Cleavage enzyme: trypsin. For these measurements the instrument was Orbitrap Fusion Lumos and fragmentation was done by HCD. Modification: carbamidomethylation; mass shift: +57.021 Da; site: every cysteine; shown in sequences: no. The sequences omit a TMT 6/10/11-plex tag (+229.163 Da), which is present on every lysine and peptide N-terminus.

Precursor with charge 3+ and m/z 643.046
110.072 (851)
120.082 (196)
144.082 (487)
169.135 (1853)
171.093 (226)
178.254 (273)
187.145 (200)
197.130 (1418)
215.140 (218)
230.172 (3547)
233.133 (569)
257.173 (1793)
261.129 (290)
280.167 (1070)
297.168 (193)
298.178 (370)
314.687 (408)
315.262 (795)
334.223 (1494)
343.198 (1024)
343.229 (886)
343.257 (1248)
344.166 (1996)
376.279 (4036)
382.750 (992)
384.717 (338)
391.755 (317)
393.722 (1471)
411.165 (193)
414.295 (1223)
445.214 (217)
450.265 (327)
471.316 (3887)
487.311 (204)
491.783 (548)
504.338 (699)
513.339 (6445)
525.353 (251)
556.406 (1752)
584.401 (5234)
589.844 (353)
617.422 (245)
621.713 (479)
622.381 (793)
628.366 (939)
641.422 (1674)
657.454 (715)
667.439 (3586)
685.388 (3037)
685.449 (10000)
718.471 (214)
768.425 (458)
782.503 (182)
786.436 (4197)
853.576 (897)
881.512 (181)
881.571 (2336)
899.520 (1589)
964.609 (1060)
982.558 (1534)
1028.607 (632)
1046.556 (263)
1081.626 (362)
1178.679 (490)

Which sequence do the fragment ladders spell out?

The precursor, m/z 643.046 with charge state 3+, has neutral mass 1926.116 Da.

y ladder from the C-terminus, baseline water + proton = 19.018:
y1 376.279: +357.261 = K(+229.16)
y2 513.339: +137.060 = H
y3 628.366: +115.027 = D
y4 685.388: +57.022 = G
y5 786.436: +101.048 = T
y6 899.520: +113.084 = L/I
y7 1046.556: +147.036 = M(+15.99)
Taking the last y ion from MH+ leaves 880.57 = residues left unassigned

Here is the b series, read from the N-terminus and starting from a proton (1.007):
b1 343.257: +342.250 = L/I with the terminal +229.16
b2 414.295: +71.038 = A
b3 471.316: +57.021 = G
b4 584.401: +113.085 = L/I
b5 685.449: +101.048 = T
b6 782.503: +97.054 = P
b7 881.571: +99.068 = V
b8 1028.607: +147.036 = M(+15.99)

The peptide matched here is LAGITPVM[+15.9949]ITGDHK; its mass is calculated as 1926.101 Da. Telling L from I takes more than these masses.

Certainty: confident, 99%
Fragment ions:
376.279 y1
513.339 y2
257.173 y2^2
628.366 y3
314.687 y3^2
685.388 y4
343.198 y4^2
786.436 y5
393.722 y5^2
899.520 y6
450.265 y6^2
1046.556 y7
343.257 b1
414.295 b2
471.316 b3
584.401 b4
685.449 b5
782.503 b6
881.571 b7
1028.607 b8
768.425 y5-H2O
384.717 y5-H2O^2
881.512 y6-H2O
982.558 y7-CH4SO
1081.626 y8-CH4SO
1178.679 y9-CH4SO
667.439 b5-H2O
964.609 b8-CH4SO
315.262 a1
556.406 a4
657.454 a5
853.576 a7
621.713 prec-CH4SO^3
169.135 int PV-CO
187.145 int IT-CO
197.130 int PV
215.140 int IT
233.133 int M[+15.9949]I-CO
261.129 int M[+15.9949]I
280.167 int TPV-H2O
298.178 int TPV
344.166 int PVM[+15.9949]
411.165 int TGDH
445.214 int TPVM[+15.9949]
110.072 immonium H
230.172 tag ion